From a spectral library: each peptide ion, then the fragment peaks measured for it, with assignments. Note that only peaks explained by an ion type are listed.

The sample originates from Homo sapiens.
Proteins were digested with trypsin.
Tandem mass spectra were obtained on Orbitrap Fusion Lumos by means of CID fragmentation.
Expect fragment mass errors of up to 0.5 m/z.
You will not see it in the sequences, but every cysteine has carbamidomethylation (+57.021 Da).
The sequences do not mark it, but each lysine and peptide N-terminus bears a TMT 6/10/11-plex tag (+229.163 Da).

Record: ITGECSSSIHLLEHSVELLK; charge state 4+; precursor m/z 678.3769
376.3	322	y1
377.3	64	y1 isotope
489.4	270	y2
490.4	101	y2 isotope
602.5	169	y3
628.0	344	b15(3+)
630.3	32	b4
651.6	208	b10(2+)
661.0	163	b16(3+)
704.1	999	b17(3+)
713.5	34	y4-H2O
731.5	183	y4
741.8	758	b18(3+)
774.3	92	y11(2+)
790.5	35	b5
897.8	81	b14(2+)
Estimated confidence: 99%